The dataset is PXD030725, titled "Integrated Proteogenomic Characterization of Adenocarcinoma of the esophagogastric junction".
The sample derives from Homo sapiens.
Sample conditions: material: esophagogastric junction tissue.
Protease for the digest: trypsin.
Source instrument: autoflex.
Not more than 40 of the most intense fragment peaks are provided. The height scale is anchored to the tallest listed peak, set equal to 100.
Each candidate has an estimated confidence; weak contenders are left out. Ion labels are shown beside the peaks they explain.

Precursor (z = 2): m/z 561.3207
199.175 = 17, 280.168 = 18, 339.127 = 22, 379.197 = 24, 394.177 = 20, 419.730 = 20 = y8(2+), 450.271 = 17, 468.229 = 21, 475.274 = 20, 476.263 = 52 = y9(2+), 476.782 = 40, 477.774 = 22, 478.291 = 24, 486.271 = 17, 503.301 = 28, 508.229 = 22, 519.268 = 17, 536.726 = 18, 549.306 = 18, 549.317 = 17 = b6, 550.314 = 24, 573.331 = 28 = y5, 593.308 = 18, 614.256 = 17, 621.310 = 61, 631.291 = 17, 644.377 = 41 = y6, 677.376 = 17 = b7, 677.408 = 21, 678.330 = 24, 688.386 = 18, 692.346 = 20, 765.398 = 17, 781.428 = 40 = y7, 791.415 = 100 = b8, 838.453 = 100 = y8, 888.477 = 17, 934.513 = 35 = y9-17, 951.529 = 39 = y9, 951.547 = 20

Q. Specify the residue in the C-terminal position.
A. Lysine, written K.

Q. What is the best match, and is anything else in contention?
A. GILGHAQNLAK (secure, 99%)

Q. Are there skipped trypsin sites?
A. No missed cleavages.

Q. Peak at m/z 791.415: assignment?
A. Assignment for m/z 791.415: b8, i.e. the first 8 residues (GILGHAQN), charge 1+.